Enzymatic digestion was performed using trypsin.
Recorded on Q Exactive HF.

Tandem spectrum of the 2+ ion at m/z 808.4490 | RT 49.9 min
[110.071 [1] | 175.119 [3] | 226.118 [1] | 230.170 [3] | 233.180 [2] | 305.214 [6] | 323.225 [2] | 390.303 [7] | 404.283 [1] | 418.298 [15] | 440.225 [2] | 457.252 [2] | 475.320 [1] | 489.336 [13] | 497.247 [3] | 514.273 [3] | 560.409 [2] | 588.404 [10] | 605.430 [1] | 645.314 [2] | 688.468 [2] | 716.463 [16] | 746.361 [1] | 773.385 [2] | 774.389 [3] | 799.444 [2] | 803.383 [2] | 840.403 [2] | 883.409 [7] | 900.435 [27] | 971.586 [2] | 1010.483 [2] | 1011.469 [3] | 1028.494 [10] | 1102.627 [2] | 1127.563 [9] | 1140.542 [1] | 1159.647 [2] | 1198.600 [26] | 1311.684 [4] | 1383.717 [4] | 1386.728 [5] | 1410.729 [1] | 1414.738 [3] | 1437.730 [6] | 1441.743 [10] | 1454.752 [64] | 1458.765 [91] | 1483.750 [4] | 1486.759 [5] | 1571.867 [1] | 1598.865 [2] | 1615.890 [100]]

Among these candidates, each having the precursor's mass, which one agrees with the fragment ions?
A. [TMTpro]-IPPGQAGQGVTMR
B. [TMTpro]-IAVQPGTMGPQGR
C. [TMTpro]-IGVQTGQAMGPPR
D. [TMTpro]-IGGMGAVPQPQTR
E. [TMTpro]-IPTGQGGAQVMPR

Which one? B, [TMTpro]-IAVQPGTMGPQGR. b and y ion matches: 3 for A, 17 for B, 4 for C, 4 for D and 3 for E.

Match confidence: 99%
Assigned peaks: prec = 1615.890, y9 = 900.435, y12 = 1198.600, b4 = 716.463, b1 = 418.298, b2 = 489.336, b3 = 588.404, y10 = 1028.494, y11 = 1127.563, a1 = 390.303, y9-NH3 = 883.409, cleaved tag = 305.214, y5 = 514.273, y10-NH3 = 1011.469, y1 = 175.119, y5-NH3 = 497.247, y8 = 803.383, y6 = 645.314, y4-NH3 = 440.225, a4 = 688.468, prec-H2O 2+ = 799.444, b9 = 1159.647, a3 = 560.409, y10-H2O = 1010.483, y4 = 457.252, b7 = 971.586, b8 = 1102.627, y7 = 746.361